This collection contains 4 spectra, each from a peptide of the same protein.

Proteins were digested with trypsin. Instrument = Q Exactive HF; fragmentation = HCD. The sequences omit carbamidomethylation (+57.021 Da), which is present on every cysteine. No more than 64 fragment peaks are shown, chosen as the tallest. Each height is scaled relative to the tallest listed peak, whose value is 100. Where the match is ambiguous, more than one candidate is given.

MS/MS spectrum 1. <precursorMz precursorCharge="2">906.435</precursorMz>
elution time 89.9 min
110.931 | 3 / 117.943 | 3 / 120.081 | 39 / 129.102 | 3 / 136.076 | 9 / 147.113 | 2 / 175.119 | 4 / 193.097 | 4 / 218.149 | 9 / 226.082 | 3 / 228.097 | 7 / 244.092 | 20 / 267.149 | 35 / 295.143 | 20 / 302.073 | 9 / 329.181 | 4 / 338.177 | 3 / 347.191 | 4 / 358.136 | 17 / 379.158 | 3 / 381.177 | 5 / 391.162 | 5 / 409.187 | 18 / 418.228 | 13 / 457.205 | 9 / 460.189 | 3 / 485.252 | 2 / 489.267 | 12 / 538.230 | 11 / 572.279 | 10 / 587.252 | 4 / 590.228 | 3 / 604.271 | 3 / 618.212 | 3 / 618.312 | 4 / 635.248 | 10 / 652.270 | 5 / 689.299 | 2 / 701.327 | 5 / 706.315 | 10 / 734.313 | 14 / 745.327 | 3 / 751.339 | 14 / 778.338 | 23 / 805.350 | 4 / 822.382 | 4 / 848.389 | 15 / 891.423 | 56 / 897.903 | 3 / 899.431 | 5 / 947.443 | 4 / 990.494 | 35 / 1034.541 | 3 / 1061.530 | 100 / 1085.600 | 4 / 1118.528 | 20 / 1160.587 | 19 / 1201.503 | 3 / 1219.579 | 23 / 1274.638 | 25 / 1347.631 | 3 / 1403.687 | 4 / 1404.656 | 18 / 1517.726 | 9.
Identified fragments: {"120.081": "immonium F", "129.102": "y(1)-H2O", "147.113": "y(1)", "218.149": "y(2)", "226.082": "NE-H2O internal", "244.092": "NE internal", "267.149": "a(2)", "295.143": "b(2)", "329.181": "y(3)-H2O", "347.191": "y(3)", "358.136": "NEN internal", "391.162": "FNE internal", "409.187": "b(3)", "418.228": "y(4)", "457.205": "NENV internal", "489.267": "y(5)", "538.230": "b(4)", "618.312": "y(6)", "635.248": "b(5)-NH3", "652.270": "b(5)", "734.313": "b(6)-NH3", "751.339": "b(6)", "778.338": "y(7)", "805.350": "b(7)-NH3", "822.382": "b(7)", "891.423": "y(8)", "990.494": "y(9)", "1034.541": "b(9)", "1061.530": "y(10)", "1160.587": "y(11)", "1274.638": "y(12)", "1403.687": "y(13)", "1517.726": "y(14)"}
First choice: FFNENVAVLCEAAEAK
Reliability: confident, 99%

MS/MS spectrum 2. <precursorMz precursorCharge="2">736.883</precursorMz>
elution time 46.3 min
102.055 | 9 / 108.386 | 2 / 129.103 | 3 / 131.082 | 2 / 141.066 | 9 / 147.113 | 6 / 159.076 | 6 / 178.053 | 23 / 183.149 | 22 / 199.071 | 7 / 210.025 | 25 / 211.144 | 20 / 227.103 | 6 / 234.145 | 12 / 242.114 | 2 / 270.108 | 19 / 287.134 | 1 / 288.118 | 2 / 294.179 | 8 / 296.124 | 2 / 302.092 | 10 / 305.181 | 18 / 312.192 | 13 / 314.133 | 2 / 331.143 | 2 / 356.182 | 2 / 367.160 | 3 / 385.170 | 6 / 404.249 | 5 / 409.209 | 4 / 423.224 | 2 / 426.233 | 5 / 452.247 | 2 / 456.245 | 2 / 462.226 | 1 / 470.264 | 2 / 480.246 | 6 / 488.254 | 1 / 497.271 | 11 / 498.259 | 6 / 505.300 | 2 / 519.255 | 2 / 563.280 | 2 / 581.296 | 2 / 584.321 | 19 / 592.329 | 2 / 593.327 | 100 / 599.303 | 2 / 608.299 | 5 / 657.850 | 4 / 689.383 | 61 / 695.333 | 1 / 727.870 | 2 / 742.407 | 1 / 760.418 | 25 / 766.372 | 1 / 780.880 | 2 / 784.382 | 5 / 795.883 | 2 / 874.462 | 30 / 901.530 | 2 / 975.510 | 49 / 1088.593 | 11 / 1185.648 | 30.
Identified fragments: {"102.055": "immonium E", "129.103": "y(1)-H2O", "131.082": "a(2)", "141.066": "b(2)-H2O", "147.113": "y(1)", "159.076": "b(2)", "183.149": "PL-CO internal", "211.144": "PL internal", "227.103": "EP internal", "234.145": "y(2)", "270.108": "b(3)-H2O", "287.134": "TNA internal", "288.118": "b(3)", "294.179": "PLT-H2O internal", "296.124": "SEP-H2O internal", "305.181": "y(3)", "312.192": "PLT internal", "314.133": "SEP internal", "367.160": "b(4)-H2O", "385.170": "b(4)", "404.249": "y(4)", "426.233": "PLTN internal", "456.245": "PSTVA internal", "480.246": "b(5)-H2O", "488.254": "y(10)²⁺", "497.271": "PLTNA internal", "498.259": "b(5)", "505.300": "y(5)", "581.296": "b(6)-H2O", "584.321": "y(12)-H2O²⁺", "592.329": "y(6)", "593.327": "y(12)²⁺", "599.303": "b(6)", "657.850": "y(13)²⁺", "689.383": "y(7)", "695.333": "b(7)-H2O", "742.407": "y(8)-H2O", "760.418": "y(8)", "766.372": "b(8)-H2O", "784.382": "b(8)", "874.462": "y(9)", "975.510": "y(10)", "1088.593": "y(11)", "1185.648": "y(12)"}
First choice: ASEPLTNAPSTVASK
Reliability: confident, 99%

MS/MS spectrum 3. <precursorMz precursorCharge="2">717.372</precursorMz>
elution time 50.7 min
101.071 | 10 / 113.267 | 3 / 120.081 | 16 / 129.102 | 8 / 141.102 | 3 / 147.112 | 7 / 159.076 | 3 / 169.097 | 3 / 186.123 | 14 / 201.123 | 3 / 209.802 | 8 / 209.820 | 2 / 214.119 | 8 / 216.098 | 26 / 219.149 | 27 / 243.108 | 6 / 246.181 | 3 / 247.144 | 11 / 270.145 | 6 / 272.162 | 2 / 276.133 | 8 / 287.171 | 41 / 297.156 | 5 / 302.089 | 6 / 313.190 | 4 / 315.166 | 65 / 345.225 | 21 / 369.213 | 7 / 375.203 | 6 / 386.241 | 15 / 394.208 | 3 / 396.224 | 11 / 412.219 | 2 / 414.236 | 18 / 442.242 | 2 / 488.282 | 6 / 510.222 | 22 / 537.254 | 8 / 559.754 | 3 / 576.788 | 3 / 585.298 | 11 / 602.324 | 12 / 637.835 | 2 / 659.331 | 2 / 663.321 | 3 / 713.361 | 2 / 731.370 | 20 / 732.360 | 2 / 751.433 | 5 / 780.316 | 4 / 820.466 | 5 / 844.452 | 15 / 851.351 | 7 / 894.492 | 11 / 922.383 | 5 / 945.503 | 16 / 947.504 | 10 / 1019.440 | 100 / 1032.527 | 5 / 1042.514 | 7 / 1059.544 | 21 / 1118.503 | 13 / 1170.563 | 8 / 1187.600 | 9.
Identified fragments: {"101.071": "immonium Q", "120.081": "immonium F", "129.102": "y(1)-H2O", "147.112": "y(1)", "219.149": "a(2)", "243.108": "GGQ internal", "246.181": "y(2)", "247.144": "b(2)", "375.203": "b(3)", "414.236": "y(4)-NH3", "488.282": "y(5)", "585.298": "y(6)-NH3", "602.324": "y(6)", "659.331": "y(12)-NH3²⁺", "713.361": "y(7)-H2O", "731.370": "y(7)", "844.452": "y(8)", "945.503": "y(9)", "1059.544": "y(10)", "1170.563": "b(11)-H2O", "1187.600": "y(11)"}
First choice: VFQNTLENGGQVK
Reliability: confident, 99%

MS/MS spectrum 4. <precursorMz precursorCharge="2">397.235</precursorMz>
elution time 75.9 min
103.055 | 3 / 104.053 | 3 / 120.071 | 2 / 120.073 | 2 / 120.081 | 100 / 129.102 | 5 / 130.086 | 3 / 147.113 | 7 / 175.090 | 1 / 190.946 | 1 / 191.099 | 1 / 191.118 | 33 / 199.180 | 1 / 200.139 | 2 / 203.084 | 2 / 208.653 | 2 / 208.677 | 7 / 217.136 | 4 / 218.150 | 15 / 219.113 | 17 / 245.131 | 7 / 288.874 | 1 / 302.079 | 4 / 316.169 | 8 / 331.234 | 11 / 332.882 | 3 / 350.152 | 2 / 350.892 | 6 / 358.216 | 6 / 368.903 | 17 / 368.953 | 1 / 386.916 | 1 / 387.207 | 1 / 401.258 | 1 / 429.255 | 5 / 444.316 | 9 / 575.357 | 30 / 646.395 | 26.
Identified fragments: {"104.053": "immonium M", "120.081": "immonium F", "129.102": "y(1)-H2O", "130.086": "y(1)-NH3", "147.113": "y(1)", "175.090": "AM-CO internal", "191.118": "a(2)", "200.139": "y(2)-H2O", "203.084": "AM internal", "217.136": "ML-CO internal", "218.150": "y(2)", "219.113": "b(2)", "245.131": "ML internal", "316.169": "AML internal", "331.234": "y(3)", "350.152": "b(3)", "358.216": "MLL internal", "429.255": "AMLL internal", "444.316": "y(4)", "575.357": "y(5)", "646.395": "y(6)"}
First choice: FAMLLAK
Reliability: confident, 99%

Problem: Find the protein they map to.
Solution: Aspartate--tRNA ligase (aspS, A0A3S6QUK1, Liquorilactobacillus hordei).

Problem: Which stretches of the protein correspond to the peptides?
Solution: VFQNTLENGGQVK (311-323), FFNENVAVLCEAAEAK (371-386), FAMLLAK (538-544), ASEPLTNAPSTVASK (560-574).

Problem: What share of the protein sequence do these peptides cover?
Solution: covered=51; length=586 residues; coverage=9%